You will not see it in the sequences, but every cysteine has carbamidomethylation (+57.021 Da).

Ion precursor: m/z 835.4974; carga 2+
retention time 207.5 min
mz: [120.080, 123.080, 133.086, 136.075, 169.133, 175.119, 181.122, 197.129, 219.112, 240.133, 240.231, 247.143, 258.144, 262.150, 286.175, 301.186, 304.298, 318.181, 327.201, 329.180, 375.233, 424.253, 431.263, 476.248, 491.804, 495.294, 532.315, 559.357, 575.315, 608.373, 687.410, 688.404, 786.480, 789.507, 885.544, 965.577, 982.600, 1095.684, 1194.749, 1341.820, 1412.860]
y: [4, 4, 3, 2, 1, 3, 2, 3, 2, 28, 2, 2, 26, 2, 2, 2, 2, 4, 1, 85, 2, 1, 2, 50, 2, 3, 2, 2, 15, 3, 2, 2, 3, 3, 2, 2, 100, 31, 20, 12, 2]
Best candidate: [+43.0058]-TLAFVIPVVQALLSR (prob. 0.99)
Modifications: carbamylation on the N-terminus
Monoisotopic mass: 1668.9927 Da
Intensity explained: 95%
Observed mass: 1668.980 Da
Fragment annotation:
ion	m/z
y(1)	175.119
y(2)	262.150
y(3)	375.233
y(5)	559.357
y(6)	687.410
y(7)	786.480
y(8)	885.544
y(9)	982.600
y(9)²⁺	491.804
y(10)	1095.684
y(11)	1194.749
y(12)	1341.820
y(13)	1412.860
b(2)	258.144
b(3)	329.180
b(4)	476.248
b(5)	575.315
b(6)	688.404
b(2)-H2O	240.133
b(9)-H2O	965.577
a(3)	301.186
int. PV-CO	169.133
int. PV	197.129
int. AF	219.112
int. FV	247.143
int. AFV	318.181
int. VVQ	327.201
int. PVVQ	424.253
int. LAFV	431.263
int. PVVQA	495.294
int. PVVQAL	608.373
immonium F	120.080

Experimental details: Material from Homo sapiens was analysed. Experimental condition: run type: fraction series; strain: HEK293; material: cells; dose: 1 mg peptide; fraction: 04. Digested with trypsin. Fragmentation = HCD.